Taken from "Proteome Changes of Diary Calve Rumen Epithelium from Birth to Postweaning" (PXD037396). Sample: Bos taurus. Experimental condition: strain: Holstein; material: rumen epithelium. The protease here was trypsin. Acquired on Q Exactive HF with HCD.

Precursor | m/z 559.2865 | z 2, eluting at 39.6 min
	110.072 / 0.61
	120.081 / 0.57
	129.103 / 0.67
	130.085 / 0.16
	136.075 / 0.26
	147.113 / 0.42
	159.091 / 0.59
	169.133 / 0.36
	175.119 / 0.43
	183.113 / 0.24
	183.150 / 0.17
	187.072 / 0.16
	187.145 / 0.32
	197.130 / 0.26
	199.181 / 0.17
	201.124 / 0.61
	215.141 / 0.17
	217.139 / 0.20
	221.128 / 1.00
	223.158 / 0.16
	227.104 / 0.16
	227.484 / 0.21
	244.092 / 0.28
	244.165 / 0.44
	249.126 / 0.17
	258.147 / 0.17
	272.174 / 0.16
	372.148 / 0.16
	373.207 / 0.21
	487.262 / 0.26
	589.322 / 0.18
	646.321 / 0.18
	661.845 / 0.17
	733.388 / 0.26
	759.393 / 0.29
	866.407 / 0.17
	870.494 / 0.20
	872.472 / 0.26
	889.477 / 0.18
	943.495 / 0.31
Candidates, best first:
* ATWLLC(+57.02)PEK	very high, 99%
Theoretical neutral mass: 1116.5638 Da
Matched intensity: 23%
Backbone bonds with an ion: 4 of 8
Protein match: RUS family member 1 (RUSF1, G3N1G1)
Protein positions: 451-459
Taxon: Bos taurus
Residues the ladder does not order: A1-W3, L5-C6, P7-E8
Explained peaks: 147.113 is y1, 373.207 is y3, 646.321 is y5, 759.393 is y6, 129.103 is y1-H2O, 130.085 is y1-NH3, 258.147 is y2-H2O, 159.091 is immonium W